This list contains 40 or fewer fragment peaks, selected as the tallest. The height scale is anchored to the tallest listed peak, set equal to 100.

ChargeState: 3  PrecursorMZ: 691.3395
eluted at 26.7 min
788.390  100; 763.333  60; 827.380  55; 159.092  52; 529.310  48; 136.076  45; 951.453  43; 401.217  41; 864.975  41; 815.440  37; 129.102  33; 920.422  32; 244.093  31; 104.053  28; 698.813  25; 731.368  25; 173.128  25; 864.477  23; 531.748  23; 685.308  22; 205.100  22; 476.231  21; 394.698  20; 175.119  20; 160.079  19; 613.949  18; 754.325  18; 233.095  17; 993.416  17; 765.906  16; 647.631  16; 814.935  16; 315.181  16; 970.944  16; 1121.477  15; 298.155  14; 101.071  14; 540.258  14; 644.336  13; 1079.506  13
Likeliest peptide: TVQANVNNISLHEFDNTR (about even)
Measured neutral mass: 2070.997 Da
Assigned peaks:
788.390  100 [unknown]; 763.333  60 [y6-H2O]; 827.380  55 [unknown]; 159.092  52 [unknown]; 529.310  48 [unknown]; 136.076  45 [unknown]; 951.453  43 [unknown]; 401.217  41 [unknown]; 864.975  41 [unknown]; 815.440  37 [unknown]; 129.102  33 [unknown]; 920.422  32 [unknown]; 244.093  31 [unknown]; 104.053  28 [unknown]; 698.813  25 [unknown]; 731.368  25 [unknown]; 173.128  25 [a2]; 864.477  23 [unknown]; 531.748  23 [unknown]; 685.308  22 [unknown]; 205.100  22 [unknown]; 476.231  21 [unknown]; 394.698  20 [unknown]; 175.119  20 [y1]; 160.079  19 [unknown]; 613.949  18 [unknown]; 754.325  18 [unknown]; 233.095  17 [unknown]; 993.416  17 [unknown]; 765.906  16 [unknown]; 647.631  16 [unknown]; 814.935  16 [unknown]; 315.181  16 [unknown]; 970.944  16 [unknown]; 1121.477  15 [unknown]; 298.155  14 [unknown]; 101.071  14 [Q immonium]; 540.258  14 [unknown]; 644.336  13 [unknown]; 1079.506  13 [unknown]
Likely also present: MTWKEAMDQYGSDKPER/3 at m/z 691.31, with 233.095 is b2, 401.217 is y3, 529.310 is y4, 644.336 is y5, 731.368 is y6, 788.390 is y7, 951.453 is y8, 993.416 is b8, 1079.506 is y9, 1121.477 is b9

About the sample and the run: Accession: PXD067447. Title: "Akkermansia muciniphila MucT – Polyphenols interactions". The sample was prepared from Akkermansia muciniphila ATCC BAA-835. Recorded for this sample: strain: MucT (ATCC BAA-835); material: cells; medium: basal medium; treatment: vehicle control; time: 21 h. Protease for the digest: trypsin. These are HCD spectra acquired on Orbitrap Exploris 480.